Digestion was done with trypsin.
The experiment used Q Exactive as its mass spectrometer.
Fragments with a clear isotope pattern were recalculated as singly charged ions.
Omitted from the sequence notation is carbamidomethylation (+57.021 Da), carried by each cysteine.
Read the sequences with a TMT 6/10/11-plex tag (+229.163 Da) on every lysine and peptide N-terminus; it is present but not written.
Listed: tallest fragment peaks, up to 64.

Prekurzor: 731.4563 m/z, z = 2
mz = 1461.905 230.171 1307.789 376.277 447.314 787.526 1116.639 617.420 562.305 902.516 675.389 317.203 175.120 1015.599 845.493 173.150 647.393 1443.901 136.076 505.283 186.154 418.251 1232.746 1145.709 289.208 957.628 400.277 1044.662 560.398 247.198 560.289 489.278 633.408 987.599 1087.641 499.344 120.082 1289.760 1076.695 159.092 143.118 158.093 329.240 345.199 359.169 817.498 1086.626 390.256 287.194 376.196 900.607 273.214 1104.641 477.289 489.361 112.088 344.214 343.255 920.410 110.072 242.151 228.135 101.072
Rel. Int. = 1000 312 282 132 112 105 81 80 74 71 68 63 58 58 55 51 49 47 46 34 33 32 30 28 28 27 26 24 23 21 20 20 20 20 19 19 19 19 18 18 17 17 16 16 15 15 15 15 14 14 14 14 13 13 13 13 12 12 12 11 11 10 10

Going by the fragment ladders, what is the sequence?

Neutral precursor mass: 1460.898 Da, from m/z 731.4563 at charge 2+.

Take water plus a proton (19.018) as the start and read the y series from the C-terminus:
y1 376.277: +357.259 = K(+229.16)
y2 447.314: +71.037 = A
y3 560.398: +113.084 = L/I
y4 617.420: +57.022 = G
y6 787.526: +170.106 = a gap (could be A + V, or G + L/I, in either order)
y7 900.607: +113.081 = L/I
y8 957.628: +57.021 = G
y9 1044.662: +87.034 = S
y10 1145.709: +101.047 = T
Last y ion to whole peptide (MH+): 316.20 = S with the terminal +229.16

b fragments, read from the N-terminus, starting with one proton (1.007):
b1 317.203: +316.196 = S with the terminal +229.16
b2 418.251: +101.048 = T
b3 505.283: +87.032 = S
b4 562.305: +57.022 = G
b5 675.389: +113.084 = L/I
b7 845.493: +170.104 = a gap (could be A + V, or G + L/I, in either order)
b8 902.516: +57.023 = G
b9 1015.599: +113.083 = L/I
From the final b ion to the full peptide (MH+, water subtracted): 428.30 = a gap (could be A + K(+229.16), in either order)

Reading, N- to C-terminus: STSGL(170.104 Da)GLAK (unresolved stretches are given as masses). Leu and Ile weigh the same, so both are written L.

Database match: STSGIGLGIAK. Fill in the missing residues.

GL weighs 170.106, for the gap of 170.104.
Peptide mass: 1460.897 Da (calculated).

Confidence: 99%
Peaks accounted for:
228.135,int GIG
230.171,cleaved tag
242.151,int GIA
289.208,a1
317.203,b1
376.277,y1
390.256,a2
418.251,b2
447.314,y2
477.289,a3
505.283,b3
560.398,y3
562.305,b4
617.420,y4
647.393,a5
675.389,b5
787.526,y6
817.498,a7
845.493,b7
900.607,y7
902.516,b8
957.628,y8
987.599,a9
1015.599,b9
1044.662,y9
1145.709,y10
1461.905,prec